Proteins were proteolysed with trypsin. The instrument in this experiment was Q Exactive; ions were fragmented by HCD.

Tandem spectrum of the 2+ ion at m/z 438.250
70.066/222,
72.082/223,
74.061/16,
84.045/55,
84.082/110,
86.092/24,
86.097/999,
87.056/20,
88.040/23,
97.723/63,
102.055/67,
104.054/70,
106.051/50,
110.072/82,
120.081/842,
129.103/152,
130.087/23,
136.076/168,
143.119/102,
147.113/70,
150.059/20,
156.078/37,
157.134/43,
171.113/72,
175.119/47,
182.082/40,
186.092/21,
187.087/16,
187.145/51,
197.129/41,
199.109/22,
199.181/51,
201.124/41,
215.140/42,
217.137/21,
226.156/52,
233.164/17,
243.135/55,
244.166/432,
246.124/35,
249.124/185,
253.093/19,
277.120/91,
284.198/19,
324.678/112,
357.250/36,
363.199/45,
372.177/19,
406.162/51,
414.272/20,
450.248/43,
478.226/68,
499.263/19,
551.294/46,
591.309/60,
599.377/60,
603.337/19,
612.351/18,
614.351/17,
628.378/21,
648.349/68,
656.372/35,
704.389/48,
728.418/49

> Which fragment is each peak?
70.066: Imm-P
84.045: Imm-E-18
84.082: Imm-K-17
86.097: Imm-L/I
102.055: Imm-E
120.081: Imm-F
129.103: y1-18
130.087: y1-17
147.113: y1
215.140: internal EI-28
226.156: y2-18
243.135: internal EI
244.166: y2
249.124: a2
277.120: b2
357.250: y3
372.177: internal EEI
406.162: b3
599.377: y5
728.418: y6

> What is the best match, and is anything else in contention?
- FEEIIPK (strong, 85%)
- FEEILPK (very weak, 15%)
These differ only by I and L, which have the same mass.

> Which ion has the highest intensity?
The peak at m/z 86.097 is assigned to Imm-L/I, which represents the immonium ion of leucine or isoleucine.

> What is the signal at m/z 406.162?
Identity of m/z 406.162: b3 - the first 3 residues (FEE), charge 1+.

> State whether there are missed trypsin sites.
No.